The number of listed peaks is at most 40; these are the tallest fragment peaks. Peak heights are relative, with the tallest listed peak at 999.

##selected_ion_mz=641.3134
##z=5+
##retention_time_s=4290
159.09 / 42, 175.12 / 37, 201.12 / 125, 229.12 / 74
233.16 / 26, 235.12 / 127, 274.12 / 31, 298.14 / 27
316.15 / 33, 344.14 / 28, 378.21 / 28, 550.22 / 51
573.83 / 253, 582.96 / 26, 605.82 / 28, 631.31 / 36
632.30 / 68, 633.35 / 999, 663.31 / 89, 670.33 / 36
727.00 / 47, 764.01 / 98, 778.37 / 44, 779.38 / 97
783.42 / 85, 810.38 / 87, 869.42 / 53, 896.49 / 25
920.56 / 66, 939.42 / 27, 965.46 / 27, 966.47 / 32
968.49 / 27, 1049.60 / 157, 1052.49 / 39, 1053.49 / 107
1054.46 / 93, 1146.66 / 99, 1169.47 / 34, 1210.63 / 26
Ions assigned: y1 175.12, y11 1210.63, y11^2 605.82, y16^3 582.96, y20^3 727.00, b6 670.33, b7 783.42, b8 896.49, b14^2 778.37, a2 233.16
Peptide candidates:
  LFGHSQLIQSDDDVGDHQPFANAHDVLAR - 90%
PTMs: none; Error: +2.4 ppm; Matched intensity: 11%; Bonds covered: 8 of 28; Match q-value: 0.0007; Protein: TMEM9 domain family member B (TMEM9B, F6RMD1)
Likely co-fragmented peptide: LDDEFLDMER, charge 2, m/z 641.79; its peaks: b2 229.12, b3 344.14, y5 663.31, y6 810.38, y7 939.42, y8 1054.46, y9 1169.47

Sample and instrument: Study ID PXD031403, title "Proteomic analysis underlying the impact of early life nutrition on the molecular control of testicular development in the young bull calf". Organism(s): Bos taurus. The sample was digested using trypsin. Tandem mass spectra were obtained on Q Exactive by means of HCD fragmentation.